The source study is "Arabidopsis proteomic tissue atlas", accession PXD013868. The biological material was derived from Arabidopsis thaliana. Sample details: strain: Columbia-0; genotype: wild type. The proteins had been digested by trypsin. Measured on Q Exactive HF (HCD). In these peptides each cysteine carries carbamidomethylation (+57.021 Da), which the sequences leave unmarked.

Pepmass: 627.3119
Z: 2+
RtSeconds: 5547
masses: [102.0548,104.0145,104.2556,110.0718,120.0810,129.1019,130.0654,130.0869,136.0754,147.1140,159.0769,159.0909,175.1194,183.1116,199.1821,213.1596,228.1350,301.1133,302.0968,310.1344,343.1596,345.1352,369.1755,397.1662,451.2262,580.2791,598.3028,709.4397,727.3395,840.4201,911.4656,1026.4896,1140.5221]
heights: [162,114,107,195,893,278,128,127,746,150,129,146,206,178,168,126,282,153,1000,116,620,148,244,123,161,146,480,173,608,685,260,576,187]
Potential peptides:
  LNDALEFFER - confident
Modified residues: none
Molecular formula: C57H84N14O18
Precursor error: +0.4 ppm
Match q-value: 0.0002
Precursor neutral mass: 1252.609 Da
Ion assignments:
175.1194	y1
451.2262	y3
598.3028	y4
727.3395	y5
840.4201	y6
911.4656	y7
1026.4896	y8
1140.5221	y9
228.1350	b2
343.1596	b3
580.2791	y4-H2O
397.1662	b4-NH3
301.1133	internal NDA
102.0548	immonium E
120.0810	immonium F